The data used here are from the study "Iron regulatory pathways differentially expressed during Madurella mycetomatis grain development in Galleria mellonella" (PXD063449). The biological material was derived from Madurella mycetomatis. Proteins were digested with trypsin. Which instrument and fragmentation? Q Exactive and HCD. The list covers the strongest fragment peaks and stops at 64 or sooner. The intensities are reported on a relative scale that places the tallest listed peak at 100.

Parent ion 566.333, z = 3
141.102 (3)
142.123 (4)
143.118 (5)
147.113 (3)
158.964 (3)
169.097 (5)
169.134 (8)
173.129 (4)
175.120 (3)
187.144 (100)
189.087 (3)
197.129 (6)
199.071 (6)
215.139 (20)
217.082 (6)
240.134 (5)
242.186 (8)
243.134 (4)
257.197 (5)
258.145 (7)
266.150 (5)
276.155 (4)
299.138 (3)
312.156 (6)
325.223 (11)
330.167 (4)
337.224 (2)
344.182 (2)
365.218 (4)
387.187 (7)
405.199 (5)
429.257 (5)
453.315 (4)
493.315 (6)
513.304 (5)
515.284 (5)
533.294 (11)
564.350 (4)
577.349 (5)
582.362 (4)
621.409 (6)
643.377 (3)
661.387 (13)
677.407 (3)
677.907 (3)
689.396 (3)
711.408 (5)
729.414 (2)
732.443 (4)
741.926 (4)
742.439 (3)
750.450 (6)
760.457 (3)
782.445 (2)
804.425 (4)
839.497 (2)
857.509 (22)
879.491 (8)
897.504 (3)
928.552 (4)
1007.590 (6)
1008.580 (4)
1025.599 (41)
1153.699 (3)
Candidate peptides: {"TLESLKPAPVKKEEK": 0.99}
Modified residues: none; Formula: C76H133N19O24; Theoretical neutral mass: 1695.9771 Da; Intensity explained: 85%; Backbone bonds with an ion: 12 of 14; Protein match: PH domain-containing protein (MMYC01_201782, A0A175VVQ1); Protein positions: 230-244; Stretches of unproven order: T1-L2, S4-L5
Identified fragments: 141.102 = internal-PA-CO, 147.113 = y1, 169.097 = internal-PA, 187.144 = a2, 189.087 = internal-ES-CO, 197.129 = b2-H2O, 199.071 = internal-ES-H2O, 215.139 = b2, 217.082 = internal-ES, 242.186 = internal-LK, 243.134 = internal-LE, 257.197 = internal-KK, 258.145 = y2-H2O, 266.150 = internal-PAP, 276.155 = y2, 312.156 = internal-LES-H2O, 325.223 = internal-PVK, 330.167 = internal-LES, 344.182 = b3, 365.218 = internal-PAPV, 387.187 = y3-H2O, 405.199 = y3, 429.257 = y7^2, 453.315 = internal-PVKK, 493.315 = internal-PAPVK, 513.304 = y9^2, 515.284 = y4-H2O, 533.294 = y4, 577.349 = y10^2, 582.362 = internal-PVKKE, 621.409 = internal-PAPVKK, 643.377 = y5-H2O, 661.387 = y5, 677.407 = y12^2, 677.907 = y12^2 M+1, 711.408 = internal-PVKKEE, 741.926 = y13^2, 742.439 = y6-H2O, 760.457 = y6, 839.497 = y7-H2O, 857.509 = y7, 928.552 = y8, 1007.590 = y9-H2O, 1008.580 = y9-NH3, 1025.599 = y9, 1153.699 = y10